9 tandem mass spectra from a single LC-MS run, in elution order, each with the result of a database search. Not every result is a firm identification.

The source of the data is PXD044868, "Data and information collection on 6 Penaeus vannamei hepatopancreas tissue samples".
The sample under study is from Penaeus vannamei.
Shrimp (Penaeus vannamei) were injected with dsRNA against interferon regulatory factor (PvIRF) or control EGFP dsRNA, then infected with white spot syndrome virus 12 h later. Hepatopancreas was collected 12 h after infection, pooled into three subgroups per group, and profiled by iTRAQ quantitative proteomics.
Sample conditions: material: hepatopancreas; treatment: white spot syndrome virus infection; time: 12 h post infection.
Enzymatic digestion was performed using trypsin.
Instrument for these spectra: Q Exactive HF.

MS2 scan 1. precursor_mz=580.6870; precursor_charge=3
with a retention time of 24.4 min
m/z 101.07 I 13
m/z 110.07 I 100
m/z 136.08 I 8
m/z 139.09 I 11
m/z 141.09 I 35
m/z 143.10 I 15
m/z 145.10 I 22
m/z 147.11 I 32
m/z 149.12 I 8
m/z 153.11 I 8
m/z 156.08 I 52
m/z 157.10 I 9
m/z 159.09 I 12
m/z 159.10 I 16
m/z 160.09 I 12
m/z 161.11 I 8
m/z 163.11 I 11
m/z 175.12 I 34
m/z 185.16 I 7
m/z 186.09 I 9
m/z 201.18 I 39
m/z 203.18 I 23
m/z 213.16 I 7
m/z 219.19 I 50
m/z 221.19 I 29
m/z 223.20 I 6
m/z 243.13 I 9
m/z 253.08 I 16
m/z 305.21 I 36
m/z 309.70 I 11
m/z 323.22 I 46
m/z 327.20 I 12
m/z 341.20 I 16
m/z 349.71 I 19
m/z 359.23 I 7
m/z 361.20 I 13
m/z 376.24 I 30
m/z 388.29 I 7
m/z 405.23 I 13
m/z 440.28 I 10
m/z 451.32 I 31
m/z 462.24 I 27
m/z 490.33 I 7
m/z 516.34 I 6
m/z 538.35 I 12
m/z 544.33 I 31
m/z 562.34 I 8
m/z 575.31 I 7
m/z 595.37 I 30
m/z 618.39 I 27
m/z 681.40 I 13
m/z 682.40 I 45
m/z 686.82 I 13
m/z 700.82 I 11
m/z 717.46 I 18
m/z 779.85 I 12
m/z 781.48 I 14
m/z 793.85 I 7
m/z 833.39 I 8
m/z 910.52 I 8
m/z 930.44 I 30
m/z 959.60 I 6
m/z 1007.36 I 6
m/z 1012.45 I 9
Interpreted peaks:
ion	m/z
y1	451.32
y2	538.35
y3	595.37
y4	682.40
y5	781.48
y6	910.52
b2	490.33
b3	618.39
b3++	309.70
b4	717.46
immonium Q	101.07
Candidate: K[iTRAQ8plex]GQVLEVSGSK[iTRAQ8plex]
Probability correct: 0.95
Could also be: [iTRAQ8plex]-KGQVLEVSGSK[iTRAQ8plex] (prob. 0.05)
The site of the modification is ambiguous.
Calculated mass: 1739.0403 Da | Bond coverage: 9 of 10 | Observed mass: 1739.039 Da

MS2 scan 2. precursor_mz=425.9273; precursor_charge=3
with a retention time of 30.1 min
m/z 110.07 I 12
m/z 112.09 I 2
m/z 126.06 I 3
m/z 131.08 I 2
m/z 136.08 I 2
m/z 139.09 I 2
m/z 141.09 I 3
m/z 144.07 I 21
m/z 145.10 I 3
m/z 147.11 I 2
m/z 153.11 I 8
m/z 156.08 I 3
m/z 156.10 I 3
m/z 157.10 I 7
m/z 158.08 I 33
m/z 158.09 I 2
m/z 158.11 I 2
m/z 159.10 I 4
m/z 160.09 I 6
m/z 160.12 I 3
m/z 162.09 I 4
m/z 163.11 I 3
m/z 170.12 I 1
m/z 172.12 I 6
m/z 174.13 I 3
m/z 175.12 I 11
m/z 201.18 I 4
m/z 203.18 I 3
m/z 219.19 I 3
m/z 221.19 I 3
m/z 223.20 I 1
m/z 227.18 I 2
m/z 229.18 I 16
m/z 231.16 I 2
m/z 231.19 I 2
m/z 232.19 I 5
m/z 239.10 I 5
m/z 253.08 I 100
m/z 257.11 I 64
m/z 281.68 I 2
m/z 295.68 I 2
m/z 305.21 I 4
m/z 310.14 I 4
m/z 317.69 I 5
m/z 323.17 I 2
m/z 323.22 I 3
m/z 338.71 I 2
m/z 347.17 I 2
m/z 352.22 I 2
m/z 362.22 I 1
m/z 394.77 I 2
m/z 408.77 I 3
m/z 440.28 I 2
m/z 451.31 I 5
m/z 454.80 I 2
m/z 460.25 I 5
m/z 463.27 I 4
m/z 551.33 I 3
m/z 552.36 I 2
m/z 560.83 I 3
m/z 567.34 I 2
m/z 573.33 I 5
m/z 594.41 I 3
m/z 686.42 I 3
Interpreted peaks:
ion	m/z
y1	175.12
y3	347.17
y4	460.25
y5	573.33
y6	686.42
b1++	231.16
b2++	295.68
b3++	352.22
b4++	408.77
b7++	551.33
y1-NH3	158.09
immonium R-NH3	112.09
Candidate: [iTRAQ8plex]-RELIIGDR
Probability correct: 0.80
Observed mass: 1274.760 Da

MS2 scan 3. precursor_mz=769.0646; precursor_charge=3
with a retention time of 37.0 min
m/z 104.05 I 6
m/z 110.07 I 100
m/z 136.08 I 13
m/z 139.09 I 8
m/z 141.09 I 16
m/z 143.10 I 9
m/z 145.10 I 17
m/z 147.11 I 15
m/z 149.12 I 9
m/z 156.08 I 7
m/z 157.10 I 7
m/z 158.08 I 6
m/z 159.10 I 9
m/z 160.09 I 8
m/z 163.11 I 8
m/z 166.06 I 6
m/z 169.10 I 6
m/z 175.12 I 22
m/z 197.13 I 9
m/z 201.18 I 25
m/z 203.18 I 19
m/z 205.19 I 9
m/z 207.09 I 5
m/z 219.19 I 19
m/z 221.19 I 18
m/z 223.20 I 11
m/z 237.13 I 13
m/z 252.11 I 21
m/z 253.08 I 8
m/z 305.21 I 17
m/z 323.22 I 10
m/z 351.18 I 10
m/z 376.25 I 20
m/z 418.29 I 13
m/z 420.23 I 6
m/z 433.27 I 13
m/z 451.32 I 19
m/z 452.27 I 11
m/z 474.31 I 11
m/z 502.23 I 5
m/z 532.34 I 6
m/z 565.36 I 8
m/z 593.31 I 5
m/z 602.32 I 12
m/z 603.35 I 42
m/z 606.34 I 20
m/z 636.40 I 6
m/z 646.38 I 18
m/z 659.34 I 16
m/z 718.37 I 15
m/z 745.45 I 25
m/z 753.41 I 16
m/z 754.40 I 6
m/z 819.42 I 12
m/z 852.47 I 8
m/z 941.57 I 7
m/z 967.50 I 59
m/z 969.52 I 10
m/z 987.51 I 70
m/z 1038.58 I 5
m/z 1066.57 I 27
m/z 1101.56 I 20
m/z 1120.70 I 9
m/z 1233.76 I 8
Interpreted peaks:
ion	m/z
y1	175.12
y4	474.31
y5	603.35
y6	718.37
y7	819.42
y9	987.51
y10	1101.56
b1	376.25
b3	606.34
b4	753.41
b5	852.47
b6	967.50
b7	1066.57
b8++	602.32
b9++	659.34
y6-NH3++	351.18
b8-H2O++	593.31
a7	1038.58
internal-PA	169.10
internal-VH	237.13
internal-HN	252.11
immonium H	110.07
Candidate: [iTRAQ8plex]-ATEFVDVHNPATN[Deamidated]EVVTR at M+1
Probability correct: 0.90
Calculated mass: 2303.1700 Da | Bond coverage: 13 of 17 | Observed mass: 2304.172 Da (M+1 peak)

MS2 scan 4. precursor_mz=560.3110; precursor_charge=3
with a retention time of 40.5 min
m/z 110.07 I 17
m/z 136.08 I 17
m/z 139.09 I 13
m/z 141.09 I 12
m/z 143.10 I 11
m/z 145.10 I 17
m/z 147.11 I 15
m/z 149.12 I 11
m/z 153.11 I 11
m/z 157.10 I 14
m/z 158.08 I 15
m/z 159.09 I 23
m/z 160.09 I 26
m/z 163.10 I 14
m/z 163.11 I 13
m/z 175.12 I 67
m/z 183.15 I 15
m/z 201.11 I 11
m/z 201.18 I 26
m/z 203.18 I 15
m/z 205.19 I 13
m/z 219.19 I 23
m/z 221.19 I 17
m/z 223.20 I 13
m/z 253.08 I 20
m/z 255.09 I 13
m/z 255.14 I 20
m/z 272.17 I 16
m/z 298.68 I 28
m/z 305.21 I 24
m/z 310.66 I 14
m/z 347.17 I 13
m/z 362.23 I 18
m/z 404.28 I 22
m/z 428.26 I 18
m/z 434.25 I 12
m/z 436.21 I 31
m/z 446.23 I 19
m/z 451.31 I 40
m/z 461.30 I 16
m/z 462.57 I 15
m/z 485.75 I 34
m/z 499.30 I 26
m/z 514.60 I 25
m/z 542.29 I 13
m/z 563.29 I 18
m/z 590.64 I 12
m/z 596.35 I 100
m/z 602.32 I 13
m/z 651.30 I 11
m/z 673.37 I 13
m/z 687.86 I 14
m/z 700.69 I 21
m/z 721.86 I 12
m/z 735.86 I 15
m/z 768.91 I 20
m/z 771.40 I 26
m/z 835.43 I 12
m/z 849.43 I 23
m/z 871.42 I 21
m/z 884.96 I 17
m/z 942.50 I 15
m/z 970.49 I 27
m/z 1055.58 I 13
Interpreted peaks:
ion	m/z
y1	175.12
y2	272.17
y4	428.26
y5	499.30
y6	596.35
y6++	298.68
b1	362.23
b5	871.42
b6	970.49
y2-NH3	255.14
a6	942.50
Candidate: [iTRAQ8plex]-GC[Carbamidomethyl]EVVVIPAGVPR + a sodium ion in place of a proton (+21.982 Da) (site open)
Probability correct: 0.90
Observed mass: 1677.911 Da

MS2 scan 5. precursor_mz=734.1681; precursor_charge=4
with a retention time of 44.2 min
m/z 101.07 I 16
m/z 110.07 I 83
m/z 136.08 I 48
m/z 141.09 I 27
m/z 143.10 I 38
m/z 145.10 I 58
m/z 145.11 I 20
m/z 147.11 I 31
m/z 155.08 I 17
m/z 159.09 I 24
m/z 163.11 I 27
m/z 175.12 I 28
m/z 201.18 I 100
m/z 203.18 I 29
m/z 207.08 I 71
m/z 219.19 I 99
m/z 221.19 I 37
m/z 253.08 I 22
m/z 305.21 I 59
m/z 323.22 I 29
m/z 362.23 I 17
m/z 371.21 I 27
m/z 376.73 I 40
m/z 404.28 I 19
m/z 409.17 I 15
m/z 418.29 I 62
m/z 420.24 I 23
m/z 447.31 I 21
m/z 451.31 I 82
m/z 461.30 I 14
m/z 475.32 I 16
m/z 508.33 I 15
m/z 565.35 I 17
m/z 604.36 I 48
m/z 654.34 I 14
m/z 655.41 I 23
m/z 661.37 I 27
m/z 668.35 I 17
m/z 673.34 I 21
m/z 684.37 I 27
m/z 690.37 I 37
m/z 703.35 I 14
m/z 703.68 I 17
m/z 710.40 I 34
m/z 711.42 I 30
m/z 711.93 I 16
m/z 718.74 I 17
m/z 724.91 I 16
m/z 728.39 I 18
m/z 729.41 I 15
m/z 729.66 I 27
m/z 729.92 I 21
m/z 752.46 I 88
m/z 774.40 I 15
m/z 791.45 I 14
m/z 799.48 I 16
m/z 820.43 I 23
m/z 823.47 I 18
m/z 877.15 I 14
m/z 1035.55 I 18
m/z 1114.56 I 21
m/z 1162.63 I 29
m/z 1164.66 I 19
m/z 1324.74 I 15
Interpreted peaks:
ion	m/z
y1	451.31
y3	655.41
y4	752.46
y4++	376.73
b1	362.23
b2	475.32
b3	604.36
b4++	371.21
b10++	654.34
b13+++	661.37
b14+++	690.37
precursor-H2O++++	729.66
precursor-NH3++++	729.92
internal-GTLD[Cation:Na]	409.17
immonium H	110.07
Candidate: [iTRAQ8plex]-GLEHTGGTLDK[iTRAQ8plex]LESIPGFK[iTRAQ8plex] plus a sodium ion in place of a proton (+21.982 Da), site not determined
Probability correct: 0.90
Observed mass: 2932.643 Da

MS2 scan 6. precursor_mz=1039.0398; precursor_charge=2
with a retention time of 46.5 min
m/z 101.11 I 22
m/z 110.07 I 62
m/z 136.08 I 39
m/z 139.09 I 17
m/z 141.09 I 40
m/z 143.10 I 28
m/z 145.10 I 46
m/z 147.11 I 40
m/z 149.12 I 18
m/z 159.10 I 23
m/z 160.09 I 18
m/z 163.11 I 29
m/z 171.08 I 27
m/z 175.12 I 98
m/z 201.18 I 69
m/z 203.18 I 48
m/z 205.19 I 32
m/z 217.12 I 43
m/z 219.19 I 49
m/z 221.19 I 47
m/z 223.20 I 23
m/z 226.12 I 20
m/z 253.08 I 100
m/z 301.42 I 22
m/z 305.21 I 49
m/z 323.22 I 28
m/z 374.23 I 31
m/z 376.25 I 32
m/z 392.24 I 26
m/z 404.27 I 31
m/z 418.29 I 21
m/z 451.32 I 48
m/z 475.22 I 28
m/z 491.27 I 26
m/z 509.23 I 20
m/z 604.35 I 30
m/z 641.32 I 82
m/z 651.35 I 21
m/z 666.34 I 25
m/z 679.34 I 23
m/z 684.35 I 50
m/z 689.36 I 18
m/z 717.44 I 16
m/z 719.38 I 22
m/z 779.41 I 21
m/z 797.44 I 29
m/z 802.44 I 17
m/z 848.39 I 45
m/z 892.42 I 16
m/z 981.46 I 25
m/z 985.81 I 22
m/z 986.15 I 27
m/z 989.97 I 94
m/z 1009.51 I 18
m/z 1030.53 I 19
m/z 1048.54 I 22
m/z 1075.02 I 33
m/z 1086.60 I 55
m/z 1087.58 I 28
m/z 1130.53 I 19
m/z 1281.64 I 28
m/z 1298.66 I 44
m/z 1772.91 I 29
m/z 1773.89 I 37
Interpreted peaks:
ion	m/z
y1	175.12
y4	475.22
y6	689.36
y7	802.44
y10	1086.60
y12	1298.66
b1	392.24
b3	666.34
b4	779.41
b7	1048.54
y12-NH3	1281.64
y12-NH3++	641.32
precursor-NH3++	1030.53
immonium Y	136.08
Candidate: [iTRAQ8plex]-SYQ[Ammonia-loss]LPDGQVITIGNER
Probability correct: 0.75
Observed mass: 2076.065 Da

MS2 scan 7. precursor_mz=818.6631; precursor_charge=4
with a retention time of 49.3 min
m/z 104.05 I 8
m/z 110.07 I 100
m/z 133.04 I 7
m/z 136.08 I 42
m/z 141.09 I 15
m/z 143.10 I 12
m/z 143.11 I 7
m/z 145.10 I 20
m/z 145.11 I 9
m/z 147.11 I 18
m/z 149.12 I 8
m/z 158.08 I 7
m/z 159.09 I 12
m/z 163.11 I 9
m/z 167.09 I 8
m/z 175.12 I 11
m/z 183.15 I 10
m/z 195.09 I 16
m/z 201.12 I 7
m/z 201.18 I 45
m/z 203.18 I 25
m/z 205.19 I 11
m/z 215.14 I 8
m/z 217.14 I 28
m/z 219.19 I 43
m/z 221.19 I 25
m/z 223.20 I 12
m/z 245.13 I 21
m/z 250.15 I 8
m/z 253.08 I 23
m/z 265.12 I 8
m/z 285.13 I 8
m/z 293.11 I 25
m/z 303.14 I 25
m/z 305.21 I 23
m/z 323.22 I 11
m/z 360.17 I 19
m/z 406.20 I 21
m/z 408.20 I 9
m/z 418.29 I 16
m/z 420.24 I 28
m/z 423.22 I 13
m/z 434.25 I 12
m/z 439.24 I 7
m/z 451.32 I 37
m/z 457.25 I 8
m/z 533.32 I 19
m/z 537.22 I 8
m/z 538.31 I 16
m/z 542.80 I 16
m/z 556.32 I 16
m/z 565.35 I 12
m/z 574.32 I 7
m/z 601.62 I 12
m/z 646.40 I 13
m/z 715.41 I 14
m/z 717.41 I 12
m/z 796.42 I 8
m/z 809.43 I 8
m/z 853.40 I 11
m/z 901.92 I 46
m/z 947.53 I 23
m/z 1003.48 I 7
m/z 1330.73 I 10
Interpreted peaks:
ion	m/z
y2	303.14
y3	360.17
b1	420.24
b2	533.32
b3	646.40
b6	947.53
b7++	542.80
y2-H2O	285.13
immonium M	104.05
immonium H	110.07
immonium C(cam)	133.04
Candidate: [iTRAQ8plex]-DIITAEHFNSMK[iTRAQ8plex]DDSIVC[Carbamidomethyl]NIGHF
Probability correct: 0.90
Calculated mass: 3270.6263 Da | Bond coverage: 7 of 22 | Observed mass: 3270.623 Da | Specificity: one end was not made by the enzyme

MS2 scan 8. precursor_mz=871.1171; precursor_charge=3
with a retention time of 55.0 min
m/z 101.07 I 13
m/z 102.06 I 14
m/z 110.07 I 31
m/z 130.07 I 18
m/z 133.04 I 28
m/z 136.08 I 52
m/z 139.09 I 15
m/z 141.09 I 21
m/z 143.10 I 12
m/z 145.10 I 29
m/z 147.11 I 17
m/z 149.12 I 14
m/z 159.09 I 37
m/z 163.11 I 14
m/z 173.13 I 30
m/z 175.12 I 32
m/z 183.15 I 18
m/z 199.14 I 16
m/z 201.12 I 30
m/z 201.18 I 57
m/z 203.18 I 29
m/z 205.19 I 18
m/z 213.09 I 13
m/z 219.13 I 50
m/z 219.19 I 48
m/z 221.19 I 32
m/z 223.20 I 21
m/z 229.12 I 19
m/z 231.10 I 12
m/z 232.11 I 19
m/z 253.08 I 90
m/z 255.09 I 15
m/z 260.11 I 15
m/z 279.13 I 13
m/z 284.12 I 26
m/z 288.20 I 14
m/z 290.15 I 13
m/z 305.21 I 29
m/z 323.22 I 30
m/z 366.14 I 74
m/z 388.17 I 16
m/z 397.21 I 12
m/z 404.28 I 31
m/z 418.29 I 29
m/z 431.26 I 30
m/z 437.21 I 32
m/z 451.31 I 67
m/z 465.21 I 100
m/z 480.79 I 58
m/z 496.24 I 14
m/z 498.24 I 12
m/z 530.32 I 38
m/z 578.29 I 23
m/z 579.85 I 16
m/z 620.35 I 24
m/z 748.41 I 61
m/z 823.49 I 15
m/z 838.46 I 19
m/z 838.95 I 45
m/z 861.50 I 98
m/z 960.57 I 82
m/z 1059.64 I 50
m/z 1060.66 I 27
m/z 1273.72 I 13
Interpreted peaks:
ion	m/z
y2	219.13
b1	404.28
b3	620.35
b5	748.41
b6	861.50
b7	960.57
b8	1059.64
b10	1273.72
y2-H2O	201.12
internal-C[Carbamidomethyl]VQ	388.17
immonium Q	101.07
immonium E	102.06
immonium C(cam)	133.04
Candidate: [iTRAQ8plex]-VTDGALVVVDC[Carbamidomethyl]VSGVC[Carbamidomethyl]VQTETV
Probability correct: 0.90
Calculated mass: 2610.3188 Da | Bond coverage: 8 of 21 | Observed mass: 2610.329 Da | Specificity: one end was not made by the enzyme

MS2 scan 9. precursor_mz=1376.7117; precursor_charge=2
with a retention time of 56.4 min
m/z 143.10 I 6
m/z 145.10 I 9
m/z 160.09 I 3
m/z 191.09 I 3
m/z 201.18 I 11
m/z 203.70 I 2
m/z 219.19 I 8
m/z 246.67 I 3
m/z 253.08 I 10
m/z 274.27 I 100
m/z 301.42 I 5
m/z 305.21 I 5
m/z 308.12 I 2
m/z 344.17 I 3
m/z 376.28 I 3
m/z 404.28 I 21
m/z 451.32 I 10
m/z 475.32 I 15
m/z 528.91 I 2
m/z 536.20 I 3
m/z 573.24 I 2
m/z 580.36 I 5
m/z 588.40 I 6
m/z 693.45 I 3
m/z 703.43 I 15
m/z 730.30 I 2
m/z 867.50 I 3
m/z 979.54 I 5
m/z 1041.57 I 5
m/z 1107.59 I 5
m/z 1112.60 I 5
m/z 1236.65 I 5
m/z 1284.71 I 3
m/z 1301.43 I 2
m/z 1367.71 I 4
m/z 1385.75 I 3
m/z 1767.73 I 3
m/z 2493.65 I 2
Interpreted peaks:
ion	m/z
y1	451.32
y2	580.36
y3	693.45
y5	867.50
y7	1041.57
y8	1112.60
y10	1284.71
y11	1385.75
b1	404.28
b2	475.32
b3	588.40
b4	703.43
b6	979.54
b7	1107.59
b8	1236.65
b9	1367.71
a1	376.28
Candidate: [iTRAQ8plex]-VALDFEQEMTTAASSSSLEK[iTRAQ8plex]
Probability correct: 0.99
Calculated mass: 2751.4098 Da | Bond coverage: 15 of 19 | Observed mass: 2751.409 Da | Specificity: one end was not made by the enzyme